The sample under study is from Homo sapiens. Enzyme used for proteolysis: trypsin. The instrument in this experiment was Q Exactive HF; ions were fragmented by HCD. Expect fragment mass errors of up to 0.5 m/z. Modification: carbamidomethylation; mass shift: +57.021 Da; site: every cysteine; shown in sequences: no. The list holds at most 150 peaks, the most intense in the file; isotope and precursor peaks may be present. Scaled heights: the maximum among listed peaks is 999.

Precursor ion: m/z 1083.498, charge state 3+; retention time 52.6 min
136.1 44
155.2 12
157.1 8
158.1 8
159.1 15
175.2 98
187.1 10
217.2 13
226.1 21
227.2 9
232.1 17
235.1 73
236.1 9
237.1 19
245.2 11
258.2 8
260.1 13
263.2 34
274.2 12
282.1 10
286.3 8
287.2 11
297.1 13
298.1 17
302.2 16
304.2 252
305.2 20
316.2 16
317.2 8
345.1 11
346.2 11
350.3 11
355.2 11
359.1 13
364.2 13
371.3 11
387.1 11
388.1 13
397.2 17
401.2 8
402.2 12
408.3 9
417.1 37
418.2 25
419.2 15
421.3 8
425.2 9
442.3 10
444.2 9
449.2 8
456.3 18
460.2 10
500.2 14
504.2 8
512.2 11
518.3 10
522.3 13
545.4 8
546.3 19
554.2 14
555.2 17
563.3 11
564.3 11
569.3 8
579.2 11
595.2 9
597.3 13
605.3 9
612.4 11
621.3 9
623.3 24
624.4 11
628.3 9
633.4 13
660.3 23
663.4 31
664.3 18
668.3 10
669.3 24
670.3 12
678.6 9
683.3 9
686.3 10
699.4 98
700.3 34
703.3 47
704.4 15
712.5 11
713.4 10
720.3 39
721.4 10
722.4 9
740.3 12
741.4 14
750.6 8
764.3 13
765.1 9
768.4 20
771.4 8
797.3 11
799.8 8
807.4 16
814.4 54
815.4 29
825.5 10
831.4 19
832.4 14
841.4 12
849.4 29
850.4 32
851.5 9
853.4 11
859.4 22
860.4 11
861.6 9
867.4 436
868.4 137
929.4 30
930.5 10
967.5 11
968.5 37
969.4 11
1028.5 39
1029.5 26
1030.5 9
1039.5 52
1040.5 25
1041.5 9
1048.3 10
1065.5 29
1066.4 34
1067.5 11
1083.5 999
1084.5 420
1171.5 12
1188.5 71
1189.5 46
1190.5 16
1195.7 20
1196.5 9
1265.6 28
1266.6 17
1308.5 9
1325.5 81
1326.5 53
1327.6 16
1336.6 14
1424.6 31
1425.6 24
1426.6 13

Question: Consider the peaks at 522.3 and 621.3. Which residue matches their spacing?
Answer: Here the gap is 99.0, a match for valine (V) with its residue mass of 99.1.

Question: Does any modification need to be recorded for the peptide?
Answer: The answer is no.

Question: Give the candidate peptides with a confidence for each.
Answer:
#1 YVSGDVTHPQAGAEDALIVHCVDDSGHWGR | 0.99

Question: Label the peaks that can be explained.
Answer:
| m/z | ion |
|---|---|
| 175.2 | y1 |
| 699.4 | y6 |
| 1325.5 | y11 |
| 235.1 | a2 |
| 1188.5 | y10 |
| 814.4 | y7 |
| 1326.5 | y11+i |
| 1189.5 | y10+i |
| 136.1 | imm(Y) |
| 1028.5 | y9 |
| 263.2 | b2 |
| 700.3 | y6+i |
| 1424.6 | y12 |
| 929.4 | y8 |
| 815.4 | y7+i |
| 1265.6 | b13-H2O |
| 1029.5 | y9+i |
| 1425.6 | y12+i |
| 859.4 | b8 |
| 232.1 | y2 |
| 1266.6 | b13-H2O+i |
| 159.1 | imm(W) |
| 522.3 | b5 |
| 841.4 | b8-H2O |
| 1171.5 | y10-NH3 |
| 612.4 | y5 |
| 860.4 | b8+i |
| 245.2 | b2-H2O |
| 930.5 | y8+i |
| 621.3 | b6 |

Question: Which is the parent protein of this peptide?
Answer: Chromodomain-helicase-DNA-binding protein 1-like (CHD1L, Q86WJ1), residues 719 to 748.

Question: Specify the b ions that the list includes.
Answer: b2, b5, b6 and b8.